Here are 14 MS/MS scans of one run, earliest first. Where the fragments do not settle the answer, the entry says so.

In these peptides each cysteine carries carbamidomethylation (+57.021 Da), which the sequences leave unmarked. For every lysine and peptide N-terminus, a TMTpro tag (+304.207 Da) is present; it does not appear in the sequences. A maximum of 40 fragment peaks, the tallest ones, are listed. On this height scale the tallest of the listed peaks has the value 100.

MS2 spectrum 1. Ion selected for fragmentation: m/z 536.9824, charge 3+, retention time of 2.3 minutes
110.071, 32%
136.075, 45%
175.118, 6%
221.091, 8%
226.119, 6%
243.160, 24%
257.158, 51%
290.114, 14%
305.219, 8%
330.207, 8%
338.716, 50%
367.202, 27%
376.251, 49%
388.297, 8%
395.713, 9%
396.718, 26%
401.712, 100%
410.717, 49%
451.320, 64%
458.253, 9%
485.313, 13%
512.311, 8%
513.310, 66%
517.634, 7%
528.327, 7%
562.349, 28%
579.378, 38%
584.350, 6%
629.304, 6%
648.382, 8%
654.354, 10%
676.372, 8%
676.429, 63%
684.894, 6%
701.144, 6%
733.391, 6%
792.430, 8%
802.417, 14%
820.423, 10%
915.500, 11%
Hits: no peptide assigned

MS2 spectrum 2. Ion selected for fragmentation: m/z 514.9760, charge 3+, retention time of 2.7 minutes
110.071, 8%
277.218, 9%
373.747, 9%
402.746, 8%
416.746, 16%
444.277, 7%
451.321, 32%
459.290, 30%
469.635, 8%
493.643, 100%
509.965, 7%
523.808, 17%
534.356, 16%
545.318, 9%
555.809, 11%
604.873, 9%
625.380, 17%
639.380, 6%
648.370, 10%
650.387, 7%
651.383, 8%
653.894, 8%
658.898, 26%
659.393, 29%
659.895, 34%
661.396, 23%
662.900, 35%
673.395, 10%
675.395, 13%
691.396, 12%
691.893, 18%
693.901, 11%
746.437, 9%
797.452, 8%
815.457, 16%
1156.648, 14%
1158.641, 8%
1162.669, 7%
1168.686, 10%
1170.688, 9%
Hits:
  RLEEIM[+15.9949]K: long shot
  RIEEIM[+15.9949]K: long shot
  RLEELM[+15.9949]K: long shot
Fragment assignments (first sequence):
ion	m/z
b4^2	416.75
y1	451.32
parent-64^3	493.64
y2-64	534.36
b4-17	815.46

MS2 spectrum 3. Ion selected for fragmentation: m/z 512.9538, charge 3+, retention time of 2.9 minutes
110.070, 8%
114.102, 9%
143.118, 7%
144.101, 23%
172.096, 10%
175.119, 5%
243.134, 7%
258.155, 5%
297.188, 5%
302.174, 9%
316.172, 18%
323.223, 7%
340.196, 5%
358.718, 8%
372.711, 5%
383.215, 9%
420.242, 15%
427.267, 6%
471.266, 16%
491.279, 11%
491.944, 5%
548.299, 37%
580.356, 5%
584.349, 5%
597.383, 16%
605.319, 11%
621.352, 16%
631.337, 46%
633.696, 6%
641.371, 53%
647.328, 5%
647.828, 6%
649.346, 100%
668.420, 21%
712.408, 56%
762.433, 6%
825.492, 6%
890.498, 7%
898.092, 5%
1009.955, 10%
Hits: none found

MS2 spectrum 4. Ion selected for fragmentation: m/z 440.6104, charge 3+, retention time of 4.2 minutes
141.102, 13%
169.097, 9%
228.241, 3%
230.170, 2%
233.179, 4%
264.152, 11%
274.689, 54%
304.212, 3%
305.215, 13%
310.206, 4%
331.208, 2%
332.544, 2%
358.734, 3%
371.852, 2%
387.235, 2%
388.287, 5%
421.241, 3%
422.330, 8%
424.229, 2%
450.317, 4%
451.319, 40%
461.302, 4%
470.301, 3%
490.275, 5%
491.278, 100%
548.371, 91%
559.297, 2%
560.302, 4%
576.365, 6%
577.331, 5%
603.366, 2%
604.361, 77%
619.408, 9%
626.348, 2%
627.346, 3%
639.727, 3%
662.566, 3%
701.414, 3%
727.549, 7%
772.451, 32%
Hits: no reliable match

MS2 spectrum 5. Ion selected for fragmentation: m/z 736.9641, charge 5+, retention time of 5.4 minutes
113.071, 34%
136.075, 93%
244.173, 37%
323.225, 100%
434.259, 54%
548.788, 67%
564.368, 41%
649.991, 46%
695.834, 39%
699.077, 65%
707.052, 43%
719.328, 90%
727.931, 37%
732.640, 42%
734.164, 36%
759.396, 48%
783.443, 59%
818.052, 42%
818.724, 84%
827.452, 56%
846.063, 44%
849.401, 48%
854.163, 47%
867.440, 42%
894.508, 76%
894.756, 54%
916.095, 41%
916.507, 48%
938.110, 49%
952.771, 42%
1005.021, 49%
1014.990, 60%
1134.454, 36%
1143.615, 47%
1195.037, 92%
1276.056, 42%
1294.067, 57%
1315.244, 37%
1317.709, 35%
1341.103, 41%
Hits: no confident match

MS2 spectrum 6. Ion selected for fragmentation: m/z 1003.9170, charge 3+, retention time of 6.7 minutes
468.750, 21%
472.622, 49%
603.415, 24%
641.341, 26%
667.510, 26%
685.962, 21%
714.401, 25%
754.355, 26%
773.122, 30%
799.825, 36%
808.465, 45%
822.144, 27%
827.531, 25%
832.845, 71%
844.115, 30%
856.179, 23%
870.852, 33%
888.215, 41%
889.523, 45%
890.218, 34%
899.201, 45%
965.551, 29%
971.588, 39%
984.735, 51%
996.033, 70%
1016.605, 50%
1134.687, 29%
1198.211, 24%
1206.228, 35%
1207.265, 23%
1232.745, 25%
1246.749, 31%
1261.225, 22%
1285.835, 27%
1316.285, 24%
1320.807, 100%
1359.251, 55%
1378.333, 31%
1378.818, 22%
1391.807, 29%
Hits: no peptide assigned

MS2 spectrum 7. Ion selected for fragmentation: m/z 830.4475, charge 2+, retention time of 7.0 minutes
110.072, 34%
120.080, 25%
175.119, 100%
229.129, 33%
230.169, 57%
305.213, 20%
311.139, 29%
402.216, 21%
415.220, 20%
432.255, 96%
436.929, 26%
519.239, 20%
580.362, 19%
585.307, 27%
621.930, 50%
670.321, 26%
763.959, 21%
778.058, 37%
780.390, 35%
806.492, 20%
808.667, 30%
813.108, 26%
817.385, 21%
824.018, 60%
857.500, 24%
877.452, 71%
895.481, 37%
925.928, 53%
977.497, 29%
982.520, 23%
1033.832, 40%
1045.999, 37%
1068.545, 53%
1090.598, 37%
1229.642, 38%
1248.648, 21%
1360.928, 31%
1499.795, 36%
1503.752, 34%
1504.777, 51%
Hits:
  STVSSFSLDSVAR: likely
Fragment assignments:
ion	m/z
F immonium	120.08
y1	175.12
y2-17	229.13
tag ion	305.21
int LDSV	415.22
y4	432.26
y8-17	877.45
b6-18	895.48
b7-18	982.52
y10	1068.55

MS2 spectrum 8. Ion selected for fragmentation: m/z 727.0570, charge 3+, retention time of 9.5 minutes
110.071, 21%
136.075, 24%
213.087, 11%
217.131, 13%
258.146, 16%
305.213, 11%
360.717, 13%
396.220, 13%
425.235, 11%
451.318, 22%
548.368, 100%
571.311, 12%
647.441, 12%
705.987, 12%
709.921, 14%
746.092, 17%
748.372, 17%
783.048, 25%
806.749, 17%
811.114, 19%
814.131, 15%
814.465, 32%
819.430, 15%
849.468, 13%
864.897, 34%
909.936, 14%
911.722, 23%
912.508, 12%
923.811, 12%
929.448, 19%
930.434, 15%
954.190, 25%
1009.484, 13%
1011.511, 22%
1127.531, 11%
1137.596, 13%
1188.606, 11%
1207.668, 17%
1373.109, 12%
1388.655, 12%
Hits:
  VCDSYPTELYVPK: very likely
PTMs: only the fixed ones | Matched intensity: 29% | Backbone bonds with an ion: 5 of 12 | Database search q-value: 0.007
Fragment assignments:
ion	m/z
Y immonium	136.08
tag ion	305.21
y1	451.32
y2	548.37
y3	647.44
b4-18	748.37
b5	929.45
b7	1127.53

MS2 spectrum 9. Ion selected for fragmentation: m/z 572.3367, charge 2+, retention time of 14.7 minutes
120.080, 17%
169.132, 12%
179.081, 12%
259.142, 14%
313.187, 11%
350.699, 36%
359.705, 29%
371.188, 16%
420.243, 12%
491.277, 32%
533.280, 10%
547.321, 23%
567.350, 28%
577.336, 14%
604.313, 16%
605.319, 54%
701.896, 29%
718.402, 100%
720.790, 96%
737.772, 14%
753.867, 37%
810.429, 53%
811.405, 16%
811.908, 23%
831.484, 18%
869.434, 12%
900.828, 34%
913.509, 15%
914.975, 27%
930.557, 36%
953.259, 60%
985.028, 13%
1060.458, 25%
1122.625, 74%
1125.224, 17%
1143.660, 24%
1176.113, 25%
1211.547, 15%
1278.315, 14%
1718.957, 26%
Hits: not identified

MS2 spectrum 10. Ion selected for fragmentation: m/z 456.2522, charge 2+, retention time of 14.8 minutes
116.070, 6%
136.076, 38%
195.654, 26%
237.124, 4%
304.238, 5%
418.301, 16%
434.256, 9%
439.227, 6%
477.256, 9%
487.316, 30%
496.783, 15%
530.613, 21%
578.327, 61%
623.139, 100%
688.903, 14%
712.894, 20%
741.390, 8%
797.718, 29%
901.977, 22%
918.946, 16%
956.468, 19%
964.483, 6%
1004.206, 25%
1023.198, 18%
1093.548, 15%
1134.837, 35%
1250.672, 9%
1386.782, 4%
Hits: no reliable match

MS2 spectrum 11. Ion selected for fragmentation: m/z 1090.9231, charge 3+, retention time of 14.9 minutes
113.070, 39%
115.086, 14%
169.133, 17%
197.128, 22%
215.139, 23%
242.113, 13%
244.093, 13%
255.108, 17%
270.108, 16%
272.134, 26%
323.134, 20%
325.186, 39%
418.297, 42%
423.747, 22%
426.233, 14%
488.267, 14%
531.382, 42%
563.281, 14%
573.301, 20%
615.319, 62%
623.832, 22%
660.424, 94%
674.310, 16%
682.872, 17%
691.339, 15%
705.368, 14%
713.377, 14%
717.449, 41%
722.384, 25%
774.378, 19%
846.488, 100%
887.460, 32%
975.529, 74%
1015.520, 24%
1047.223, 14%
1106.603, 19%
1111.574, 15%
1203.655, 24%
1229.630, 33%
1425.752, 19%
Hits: none found

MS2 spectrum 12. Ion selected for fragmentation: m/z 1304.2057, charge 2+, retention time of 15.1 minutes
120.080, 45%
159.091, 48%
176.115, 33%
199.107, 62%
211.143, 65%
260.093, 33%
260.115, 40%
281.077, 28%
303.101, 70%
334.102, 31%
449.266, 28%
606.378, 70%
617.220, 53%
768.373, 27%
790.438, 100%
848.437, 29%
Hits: unknown

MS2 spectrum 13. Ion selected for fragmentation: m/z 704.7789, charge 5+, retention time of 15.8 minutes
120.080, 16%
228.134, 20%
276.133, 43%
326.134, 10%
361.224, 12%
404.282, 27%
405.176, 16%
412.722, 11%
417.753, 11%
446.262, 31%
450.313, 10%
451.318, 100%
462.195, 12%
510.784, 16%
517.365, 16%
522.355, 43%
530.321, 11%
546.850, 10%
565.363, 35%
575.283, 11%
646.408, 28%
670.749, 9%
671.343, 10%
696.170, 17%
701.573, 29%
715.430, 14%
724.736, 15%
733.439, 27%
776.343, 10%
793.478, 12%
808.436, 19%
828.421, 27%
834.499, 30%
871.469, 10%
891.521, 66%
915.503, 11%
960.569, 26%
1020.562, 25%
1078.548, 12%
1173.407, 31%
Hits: no confident match

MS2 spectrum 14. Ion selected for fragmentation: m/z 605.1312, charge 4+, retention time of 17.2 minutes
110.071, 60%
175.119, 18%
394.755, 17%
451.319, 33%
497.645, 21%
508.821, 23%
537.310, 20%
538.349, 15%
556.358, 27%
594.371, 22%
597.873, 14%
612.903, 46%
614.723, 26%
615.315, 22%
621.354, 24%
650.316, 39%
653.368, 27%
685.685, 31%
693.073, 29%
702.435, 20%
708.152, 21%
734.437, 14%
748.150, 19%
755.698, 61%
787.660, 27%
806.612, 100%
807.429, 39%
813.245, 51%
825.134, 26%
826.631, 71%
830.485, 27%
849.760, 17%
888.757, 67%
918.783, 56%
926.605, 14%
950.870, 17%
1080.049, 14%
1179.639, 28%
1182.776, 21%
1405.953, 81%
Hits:
  DRPLVLLLHLLQLGPLFR: toss-up
Fragment assignments:
ion	m/z
H immonium	110.07
y1	175.12
b7^2	556.36
b8^2	612.90
y16^3	614.72
y6	702.44
y7	830.49

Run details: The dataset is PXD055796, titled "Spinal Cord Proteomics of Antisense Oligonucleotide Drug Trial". Sample organism: Homo sapiens. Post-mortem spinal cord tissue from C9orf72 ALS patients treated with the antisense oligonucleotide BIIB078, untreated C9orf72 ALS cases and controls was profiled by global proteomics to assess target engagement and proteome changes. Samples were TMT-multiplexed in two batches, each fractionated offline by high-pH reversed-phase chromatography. The sample: run type: fraction series; material: spinal cord tissue; extract: high-pH reversed-phase peptide fraction; fraction: 86. Digestion enzyme: trypsin. The spectra come from Orbitrap Astral, and fragmentation was by HCD.